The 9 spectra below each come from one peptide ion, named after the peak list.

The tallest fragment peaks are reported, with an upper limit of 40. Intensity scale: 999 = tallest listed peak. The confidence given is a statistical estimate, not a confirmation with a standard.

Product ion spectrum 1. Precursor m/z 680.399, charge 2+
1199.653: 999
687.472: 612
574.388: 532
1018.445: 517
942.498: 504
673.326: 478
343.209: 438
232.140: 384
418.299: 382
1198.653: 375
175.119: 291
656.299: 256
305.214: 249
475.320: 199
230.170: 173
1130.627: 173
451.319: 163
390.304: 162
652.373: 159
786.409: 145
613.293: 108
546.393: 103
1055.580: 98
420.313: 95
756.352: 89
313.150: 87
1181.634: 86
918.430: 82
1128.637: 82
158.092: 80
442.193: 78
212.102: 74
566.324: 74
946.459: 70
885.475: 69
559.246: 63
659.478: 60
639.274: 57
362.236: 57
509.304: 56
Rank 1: [+304.2071]-LGVIPNTEGR
Reliability: very high, 99%
Stretches of unproven order: P5-E8
Fragment assignments: 175.119 is y1 | 232.140 is y2 | 673.326 is y6 | 786.409 is y7 | 885.475 is y8 | 942.498 is y9 | 418.299 is b1 | 475.320 is b2 | 574.388 is b3 | 687.472 is b4 | 158.092 is y1-NH3 | 559.246 is y5-NH3 | 656.299 is y6-NH3 | 390.304 is a1 | 546.393 is a3 | 659.478 is a4 | 212.102 is int PN | 313.150 is int PNT | 442.193 is int PNTE | 305.214 is cleaved tag

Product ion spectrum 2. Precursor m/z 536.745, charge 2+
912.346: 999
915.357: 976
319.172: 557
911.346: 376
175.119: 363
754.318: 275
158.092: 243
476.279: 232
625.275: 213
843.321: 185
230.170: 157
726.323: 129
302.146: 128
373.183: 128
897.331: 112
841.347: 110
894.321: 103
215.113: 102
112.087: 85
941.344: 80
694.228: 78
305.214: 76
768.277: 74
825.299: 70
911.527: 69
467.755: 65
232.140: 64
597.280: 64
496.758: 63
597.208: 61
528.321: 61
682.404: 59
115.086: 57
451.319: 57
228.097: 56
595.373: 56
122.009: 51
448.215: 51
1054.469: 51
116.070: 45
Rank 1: [+304.2071]-GNC[+45.9877]ESGR
Reliability: high, 90%
Fragment assignments: 175.119 is y1 | 232.140 is y2 | 319.172 is y3 | 448.215 is y4 | 597.208 is y5 | 476.279 is b2 | 625.275 is b3 | 754.318 is b4 | 841.347 is b5 | 158.092 is y1-NH3 | 215.113 is y2-NH3 | 302.146 is y3-NH3 | 694.228 is y6-NH3 | 597.280 is a3 | 726.323 is a4 | 112.087 is immonium R-NH3 | 305.214 is cleaved tag

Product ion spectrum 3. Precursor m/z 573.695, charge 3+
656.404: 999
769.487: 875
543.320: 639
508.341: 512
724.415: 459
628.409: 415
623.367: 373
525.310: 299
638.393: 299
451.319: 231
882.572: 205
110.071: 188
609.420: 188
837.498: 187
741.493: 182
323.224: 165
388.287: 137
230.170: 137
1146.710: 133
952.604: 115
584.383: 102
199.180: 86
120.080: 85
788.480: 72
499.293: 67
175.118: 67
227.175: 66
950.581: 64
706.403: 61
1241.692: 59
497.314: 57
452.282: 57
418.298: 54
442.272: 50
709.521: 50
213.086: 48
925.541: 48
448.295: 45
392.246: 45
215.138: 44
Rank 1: [+304.2071]-HTIILLTDGK[+304.2071]
Reliability: very high, 99%
Stretches of unproven order: none
Fragment assignments: 451.319 is y1 | 508.341 is y2 | 623.367 is y3 | 724.415 is y4 | 837.498 is y5 | 950.581 is y6 | 442.272 is b1 | 543.320 is b2 | 656.404 is b3 | 769.487 is b4 | 882.572 is b5 | 706.403 is y4-H2O | 525.310 is b2-H2O | 638.393 is b3-H2O | 628.409 is a3 | 741.493 is a4 | 199.180 is int II-CO | 215.138 is int TI | 227.175 is int II | 110.071 is immonium H

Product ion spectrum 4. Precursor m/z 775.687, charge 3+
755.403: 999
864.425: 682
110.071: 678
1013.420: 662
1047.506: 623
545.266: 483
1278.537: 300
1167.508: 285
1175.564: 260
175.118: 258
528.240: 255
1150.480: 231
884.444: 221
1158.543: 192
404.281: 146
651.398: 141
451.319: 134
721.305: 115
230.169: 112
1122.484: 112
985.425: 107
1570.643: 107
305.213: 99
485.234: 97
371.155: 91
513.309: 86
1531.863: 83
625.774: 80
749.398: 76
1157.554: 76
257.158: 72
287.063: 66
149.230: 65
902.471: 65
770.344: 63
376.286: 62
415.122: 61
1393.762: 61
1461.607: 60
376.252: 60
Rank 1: [+304.2071]-VTEDDC[+45.9877]HQYEPIPGSER
Reliability: high, 90%
Fragment assignments: 175.118 is y1 | 545.266 is y5 | 755.403 is y7 | 884.444 is y8 | 1047.506 is y9 | 1175.564 is y10 | 1461.607 is y12 | 404.281 is b1 | 749.398 is b4 | 864.425 is b5 | 1013.420 is b6 | 1150.480 is b7 | 1278.537 is b8 | 721.305 is b9^2 | 1570.643 is b10 | 528.240 is y5-NH3 | 1157.554 is y10-H2O | 1158.543 is y10-NH3 | 376.286 is a1 | 985.425 is a6 | 1122.484 is a7 | 287.063 is int C[+45.9877]H | 371.155 is int PGSE | 415.122 is int C[+45.9877]HQ | 110.071 is immonium H | 305.213 is cleaved tag

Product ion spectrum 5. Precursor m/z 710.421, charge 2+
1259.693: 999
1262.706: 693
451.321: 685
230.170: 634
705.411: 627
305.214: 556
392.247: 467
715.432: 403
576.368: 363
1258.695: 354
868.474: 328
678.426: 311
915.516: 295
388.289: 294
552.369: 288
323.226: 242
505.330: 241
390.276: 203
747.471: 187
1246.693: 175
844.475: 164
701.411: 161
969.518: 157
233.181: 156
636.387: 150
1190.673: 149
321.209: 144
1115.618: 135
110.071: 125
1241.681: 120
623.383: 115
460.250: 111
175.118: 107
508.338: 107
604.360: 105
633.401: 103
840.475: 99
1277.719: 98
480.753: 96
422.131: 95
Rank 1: [+304.2071]-SLAEYTK[+304.2071]
Reliability: very high, 99%
Stretches of unproven order: none
Fragment assignments: 451.321 is y1 | 552.369 is y2 | 715.432 is y3 | 844.475 is y4 | 915.516 is y5 | 392.247 is b1 | 505.330 is b2 | 576.368 is b3 | 705.411 is b4 | 868.474 is b5 | 969.518 is b6 | 840.475 is a5 | 701.411 is precursor-H2O^2 | 305.214 is cleaved tag

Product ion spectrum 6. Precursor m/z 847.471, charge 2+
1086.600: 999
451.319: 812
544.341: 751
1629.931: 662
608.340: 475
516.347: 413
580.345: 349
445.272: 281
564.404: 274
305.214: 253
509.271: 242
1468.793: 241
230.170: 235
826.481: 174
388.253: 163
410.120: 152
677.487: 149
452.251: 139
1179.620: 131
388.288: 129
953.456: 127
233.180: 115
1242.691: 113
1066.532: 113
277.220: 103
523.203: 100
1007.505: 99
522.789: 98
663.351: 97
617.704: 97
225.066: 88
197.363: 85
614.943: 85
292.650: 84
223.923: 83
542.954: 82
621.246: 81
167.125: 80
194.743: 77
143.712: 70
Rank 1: [+304.2071]-M[+15.9949]GVPYC[+45.9877]IIK[+304.2071]
Reliability: high, 90%
Fragment assignments: 451.319 is y1 | 564.404 is y2 | 677.487 is y3 | 826.481 is y4 | 1086.600 is y6 | 1242.691 is y8 | 452.251 is b1 | 509.271 is b2 | 608.340 is b3 | 445.272 is b2-CH4SO | 544.341 is b3-CH4SO | 953.456 is b6-CH4SO | 1066.532 is b7-CH4SO | 1179.620 is b8-CH4SO | 580.345 is a3 | 410.120 is int PYC[+45.9877] | 523.203 is int PYC[+45.9877]I | 305.214 is cleaved tag

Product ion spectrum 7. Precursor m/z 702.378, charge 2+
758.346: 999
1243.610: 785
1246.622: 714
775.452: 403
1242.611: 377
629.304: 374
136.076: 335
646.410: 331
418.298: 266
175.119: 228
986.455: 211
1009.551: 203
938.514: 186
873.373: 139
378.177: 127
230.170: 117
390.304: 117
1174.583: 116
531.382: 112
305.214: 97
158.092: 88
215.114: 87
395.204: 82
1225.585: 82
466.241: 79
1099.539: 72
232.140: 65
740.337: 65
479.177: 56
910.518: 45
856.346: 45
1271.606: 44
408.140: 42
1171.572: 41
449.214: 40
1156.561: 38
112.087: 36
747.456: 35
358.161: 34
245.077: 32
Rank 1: [+304.2071]-LIDEYAYGR
Reliability: very high, 99%
Stretches of unproven order: none
Fragment assignments: 175.119 is y1 | 232.140 is y2 | 395.204 is y3 | 466.241 is y4 | 629.304 is y5 | 758.346 is y6 | 873.373 is y7 | 986.455 is y8 | 418.298 is b1 | 531.382 is b2 | 646.410 is b3 | 775.452 is b4 | 938.514 is b5 | 1009.551 is b6 | 158.092 is y1-NH3 | 215.114 is y2-NH3 | 378.177 is y3-NH3 | 449.214 is y4-NH3 | 740.337 is y6-H2O | 856.346 is y7-NH3 | 390.304 is a1 | 747.456 is a4 | 910.518 is a5 | 245.077 is int DE | 358.161 is int IDE | 408.140 is int DEY | 479.177 is int DEYA | 112.087 is immonium R-NH3 | 136.076 is immonium Y | 305.214 is cleaved tag

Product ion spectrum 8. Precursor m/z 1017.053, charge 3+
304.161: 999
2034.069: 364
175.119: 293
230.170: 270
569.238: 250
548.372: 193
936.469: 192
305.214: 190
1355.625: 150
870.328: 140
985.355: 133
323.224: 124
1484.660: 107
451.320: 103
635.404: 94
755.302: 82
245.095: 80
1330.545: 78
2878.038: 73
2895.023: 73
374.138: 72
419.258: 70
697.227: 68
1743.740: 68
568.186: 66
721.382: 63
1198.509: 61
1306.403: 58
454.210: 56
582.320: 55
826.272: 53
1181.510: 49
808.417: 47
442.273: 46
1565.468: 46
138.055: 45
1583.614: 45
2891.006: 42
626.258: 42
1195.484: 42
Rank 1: [+304.2071]-C[+45.9877]DGEDDC[+45.9877]GDGSDEPK[+304.2071]EEC[+45.9877]DER
Reliability: high, 90%
Fragment assignments: 175.119 is y1 | 304.161 is y2 | 568.186 is y4 | 697.227 is y5 | 826.272 is y6 | 1355.625 is y8 | 1484.660 is y9 | 1743.740 is y12 | 454.210 is b1 | 569.238 is b2 | 626.258 is b3 | 755.302 is b4 | 870.328 is b5 | 985.355 is b6 | 1306.403 is b9 | 1565.468 is b12 | 305.214 is cleaved tag

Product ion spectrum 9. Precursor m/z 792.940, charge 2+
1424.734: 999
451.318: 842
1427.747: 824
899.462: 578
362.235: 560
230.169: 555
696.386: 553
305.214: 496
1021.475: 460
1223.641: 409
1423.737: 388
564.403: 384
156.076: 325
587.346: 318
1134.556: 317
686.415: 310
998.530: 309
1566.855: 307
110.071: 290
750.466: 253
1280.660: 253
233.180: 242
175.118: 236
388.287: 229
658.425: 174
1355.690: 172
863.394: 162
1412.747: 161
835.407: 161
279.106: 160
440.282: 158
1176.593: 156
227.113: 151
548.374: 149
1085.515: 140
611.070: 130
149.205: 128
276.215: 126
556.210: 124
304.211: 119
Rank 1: [+304.2071]-GPQVC[+45.9877]GELK[+304.2071]
Reliability: high, 90%
Fragment assignments: 451.318 is y1 | 564.403 is y2 | 750.466 is y4 | 899.462 is y5 | 998.530 is y6 | 1223.641 is y8 | 362.235 is b1 | 587.346 is b3 | 686.415 is b4 | 835.407 is b5 | 1021.475 is b7 | 1134.556 is b8 | 305.214 is cleaved tag

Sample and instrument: The material is from Mus musculus. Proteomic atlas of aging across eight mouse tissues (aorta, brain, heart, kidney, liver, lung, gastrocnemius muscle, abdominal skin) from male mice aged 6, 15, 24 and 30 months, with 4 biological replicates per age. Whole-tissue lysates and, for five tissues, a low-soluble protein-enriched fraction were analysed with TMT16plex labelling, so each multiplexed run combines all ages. Digestion protease: trypsin. MS used: Orbitrap Fusion Lumos.